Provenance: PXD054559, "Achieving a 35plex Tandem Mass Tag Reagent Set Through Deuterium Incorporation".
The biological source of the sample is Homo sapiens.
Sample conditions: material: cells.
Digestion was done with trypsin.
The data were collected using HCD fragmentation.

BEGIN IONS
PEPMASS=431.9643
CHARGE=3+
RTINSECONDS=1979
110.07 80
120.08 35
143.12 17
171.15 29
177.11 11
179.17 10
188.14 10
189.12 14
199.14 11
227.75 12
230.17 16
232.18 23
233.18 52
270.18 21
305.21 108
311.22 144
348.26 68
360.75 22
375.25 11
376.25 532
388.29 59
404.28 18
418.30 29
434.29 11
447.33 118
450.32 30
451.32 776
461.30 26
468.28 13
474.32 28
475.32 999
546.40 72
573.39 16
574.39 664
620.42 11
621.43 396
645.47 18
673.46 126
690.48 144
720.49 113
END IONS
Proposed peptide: (+304.21)-GIVVGIK(+304.21) (prob. 0.80)
Observed mass: 1292.871 Da
Ions assigned: 171.15 -> internal VV-CO | 199.14 -> internal VV | 270.18 -> internal VGI | 305.21 -> cleaved tag | 311.22 -> y3²⁺ | 360.75 -> y4²⁺ | 434.29 -> y1-NH3 | 447.33 -> a2 | 451.32 -> y1 | 475.32 -> b2 | 546.40 -> a3 | 574.39 -> b3 | 621.43 -> y3 | 673.46 -> b4 | 720.49 -> y4